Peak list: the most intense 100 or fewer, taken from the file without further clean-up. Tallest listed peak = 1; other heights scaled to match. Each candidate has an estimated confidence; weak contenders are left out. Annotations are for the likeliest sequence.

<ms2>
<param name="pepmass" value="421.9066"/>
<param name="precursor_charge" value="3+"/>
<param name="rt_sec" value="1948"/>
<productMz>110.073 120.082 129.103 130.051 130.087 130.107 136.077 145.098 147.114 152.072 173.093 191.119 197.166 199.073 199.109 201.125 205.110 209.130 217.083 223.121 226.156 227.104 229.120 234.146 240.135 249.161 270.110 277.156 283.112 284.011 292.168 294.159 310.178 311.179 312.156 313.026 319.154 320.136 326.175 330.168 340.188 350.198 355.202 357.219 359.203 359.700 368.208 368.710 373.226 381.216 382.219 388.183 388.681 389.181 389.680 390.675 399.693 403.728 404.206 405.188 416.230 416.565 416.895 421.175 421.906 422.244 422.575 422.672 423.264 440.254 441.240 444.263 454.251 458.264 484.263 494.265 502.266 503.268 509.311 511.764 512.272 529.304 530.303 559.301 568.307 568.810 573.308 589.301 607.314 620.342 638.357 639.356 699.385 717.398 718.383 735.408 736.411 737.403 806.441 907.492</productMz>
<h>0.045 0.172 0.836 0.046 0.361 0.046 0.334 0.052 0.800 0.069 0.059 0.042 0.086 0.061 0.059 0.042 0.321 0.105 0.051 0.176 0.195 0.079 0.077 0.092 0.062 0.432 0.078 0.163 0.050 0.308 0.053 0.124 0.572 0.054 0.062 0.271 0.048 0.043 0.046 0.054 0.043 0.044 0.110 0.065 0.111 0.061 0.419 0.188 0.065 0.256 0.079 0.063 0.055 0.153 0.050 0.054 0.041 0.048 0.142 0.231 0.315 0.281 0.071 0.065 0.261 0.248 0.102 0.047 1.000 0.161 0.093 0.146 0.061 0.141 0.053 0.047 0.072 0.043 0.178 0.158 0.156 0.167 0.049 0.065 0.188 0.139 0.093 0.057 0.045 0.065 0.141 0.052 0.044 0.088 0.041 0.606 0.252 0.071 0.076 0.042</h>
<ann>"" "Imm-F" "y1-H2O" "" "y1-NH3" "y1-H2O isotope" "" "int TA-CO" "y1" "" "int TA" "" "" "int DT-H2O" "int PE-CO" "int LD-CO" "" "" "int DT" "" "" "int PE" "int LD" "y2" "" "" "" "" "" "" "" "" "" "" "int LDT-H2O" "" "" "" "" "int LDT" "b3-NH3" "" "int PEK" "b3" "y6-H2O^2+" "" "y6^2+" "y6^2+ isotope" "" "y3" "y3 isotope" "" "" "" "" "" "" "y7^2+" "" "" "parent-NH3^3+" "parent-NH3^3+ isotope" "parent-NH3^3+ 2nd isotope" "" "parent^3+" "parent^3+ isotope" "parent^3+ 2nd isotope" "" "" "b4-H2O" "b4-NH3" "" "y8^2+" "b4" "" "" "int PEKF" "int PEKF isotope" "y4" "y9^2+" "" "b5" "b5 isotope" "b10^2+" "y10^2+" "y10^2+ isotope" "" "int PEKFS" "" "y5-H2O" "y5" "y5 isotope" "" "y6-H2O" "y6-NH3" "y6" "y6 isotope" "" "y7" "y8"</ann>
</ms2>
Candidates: {"KLDTAPEKFSK": "almost certain"}
Mods: none | Formula: C57H94N14O18 | Backbone bonds with an ion: 10 of 10 | Neutral mass: 1262.698 Da

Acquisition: The biological source of the sample is Homo sapiens. Cleavage enzyme: trypsin. Fragmentation = HCD.